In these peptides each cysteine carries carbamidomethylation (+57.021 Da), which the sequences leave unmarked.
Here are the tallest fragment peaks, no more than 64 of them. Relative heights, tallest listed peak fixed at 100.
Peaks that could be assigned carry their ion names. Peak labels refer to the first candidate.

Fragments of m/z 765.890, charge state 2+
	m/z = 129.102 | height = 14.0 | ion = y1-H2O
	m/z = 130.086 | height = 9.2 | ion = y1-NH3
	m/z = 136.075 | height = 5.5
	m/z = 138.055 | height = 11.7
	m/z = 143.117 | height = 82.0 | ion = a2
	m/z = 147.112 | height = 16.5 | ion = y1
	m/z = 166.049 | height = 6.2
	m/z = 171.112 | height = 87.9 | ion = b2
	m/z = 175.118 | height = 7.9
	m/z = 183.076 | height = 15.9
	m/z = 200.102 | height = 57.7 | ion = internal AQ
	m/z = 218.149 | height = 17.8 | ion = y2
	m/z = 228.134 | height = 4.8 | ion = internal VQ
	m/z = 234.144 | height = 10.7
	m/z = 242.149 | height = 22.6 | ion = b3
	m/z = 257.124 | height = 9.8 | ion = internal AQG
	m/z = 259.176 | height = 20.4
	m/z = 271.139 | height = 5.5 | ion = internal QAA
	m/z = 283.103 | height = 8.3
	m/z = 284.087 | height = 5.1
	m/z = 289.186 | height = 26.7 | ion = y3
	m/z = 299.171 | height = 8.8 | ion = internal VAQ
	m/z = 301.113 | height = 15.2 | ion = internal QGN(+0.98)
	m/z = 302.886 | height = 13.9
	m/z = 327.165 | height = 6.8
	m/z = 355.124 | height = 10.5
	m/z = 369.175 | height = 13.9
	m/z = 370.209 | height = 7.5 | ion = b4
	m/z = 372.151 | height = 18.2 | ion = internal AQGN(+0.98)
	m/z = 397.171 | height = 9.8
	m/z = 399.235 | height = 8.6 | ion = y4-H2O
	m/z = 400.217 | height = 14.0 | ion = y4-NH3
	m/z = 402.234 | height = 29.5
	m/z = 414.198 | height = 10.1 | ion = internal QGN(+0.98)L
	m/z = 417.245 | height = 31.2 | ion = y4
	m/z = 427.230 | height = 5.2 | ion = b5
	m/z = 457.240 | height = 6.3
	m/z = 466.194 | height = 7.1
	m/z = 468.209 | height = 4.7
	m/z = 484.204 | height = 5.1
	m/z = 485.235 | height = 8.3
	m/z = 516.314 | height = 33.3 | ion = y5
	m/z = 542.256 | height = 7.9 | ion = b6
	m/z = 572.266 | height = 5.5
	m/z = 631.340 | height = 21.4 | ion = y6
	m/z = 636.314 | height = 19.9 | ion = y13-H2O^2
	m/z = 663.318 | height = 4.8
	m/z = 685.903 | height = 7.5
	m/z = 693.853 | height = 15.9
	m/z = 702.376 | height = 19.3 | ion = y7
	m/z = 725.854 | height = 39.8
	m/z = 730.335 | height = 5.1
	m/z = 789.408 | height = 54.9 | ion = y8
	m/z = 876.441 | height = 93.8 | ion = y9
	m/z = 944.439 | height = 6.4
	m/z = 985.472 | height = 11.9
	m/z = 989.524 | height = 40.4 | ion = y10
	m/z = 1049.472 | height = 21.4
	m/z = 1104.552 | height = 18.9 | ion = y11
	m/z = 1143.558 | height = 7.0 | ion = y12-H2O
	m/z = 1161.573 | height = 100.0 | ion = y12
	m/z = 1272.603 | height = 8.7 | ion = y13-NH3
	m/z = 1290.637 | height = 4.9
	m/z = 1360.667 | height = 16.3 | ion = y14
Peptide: AVAQGN(+0.98)LSSADVQAAK
Reliability: firm, 99%
Formula: C63H107N19O25
Monoisotopic mass: 1529.7686 Da
Cleavages seen: 14 of 15
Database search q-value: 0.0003
Species: Mus musculus
Precursor neutral mass: 1529.765 Da
Order taken from the database: A1-V2

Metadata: The origin of the sample is Mus musculus. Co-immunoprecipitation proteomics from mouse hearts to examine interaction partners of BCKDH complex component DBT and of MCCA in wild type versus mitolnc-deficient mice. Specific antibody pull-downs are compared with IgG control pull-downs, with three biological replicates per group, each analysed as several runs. Conditions of this sample: treatment: anti-MCCA antibody pull-down. Proteins were digested with trypsin. Recorded with HCD fragmentation (instrument: Q Exactive).